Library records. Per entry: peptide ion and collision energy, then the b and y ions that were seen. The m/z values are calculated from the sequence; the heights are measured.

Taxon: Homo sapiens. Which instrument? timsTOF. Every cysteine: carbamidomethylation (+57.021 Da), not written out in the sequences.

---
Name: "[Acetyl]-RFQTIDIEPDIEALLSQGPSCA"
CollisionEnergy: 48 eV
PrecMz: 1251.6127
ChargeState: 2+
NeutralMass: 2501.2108
mz_values: [250.086, 434.170, 474.246, 491.192, 619.250, 688.378, 706.282, 1003.488, 1045.531, 1457.694]
intensity_values: [97, 62, 51, 100, 58, 74, 57, 27, 61, 82]
annotation: ["y2+", "y4+", "b3+", "y5+", "y6+", "b5+", "y7+", "y10+", "b8+", "y14+"]

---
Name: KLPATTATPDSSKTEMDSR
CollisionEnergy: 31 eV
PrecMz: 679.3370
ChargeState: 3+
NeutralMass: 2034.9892
mz_values: [339.239, 626.777, 637.261, 683.409, 700.375, 738.309, 763.344, 784.456, 866.404, 887.930, 897.912, 954.454, 1040.468, 1252.547]
intensity_values: [63, 54, 44, 45, 61, 41, 84, 30, 48, 39, 100, 72, 31, 29]
annotation: ["b3+", "y11++", "y5+", "b7+", "b14++", "y6+", "y14++", "b8+", "y7+", "b17++", "y17++", "y18++", "y9+", "y11+"]

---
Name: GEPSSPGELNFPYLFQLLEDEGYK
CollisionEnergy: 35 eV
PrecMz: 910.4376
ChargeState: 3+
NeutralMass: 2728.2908
mz_values: [367.198, 458.188, 611.267, 612.262, 621.306, 740.310, 741.305, 807.906, 853.394, 854.389, 881.440, 966.478, 1094.536, 1115.500, 1136.562, 1180.078, 1241.605, 1375.616, 1488.701]
intensity_values: [38, 35, 85, 23, 79, 59, 36, 73, 60, 100, 73, 26, 51, 26, 34, 54, 75, 51, 43]
annotation: ["y3+", "b5+", "y5+", "b7+", "y10++", "y6+", "b8+", "y13++", "y7+", "b9+", "y14++", "y8+", "y9+", "b11+", "y19++", "y20++", "y10+", "b13+", "b14+"]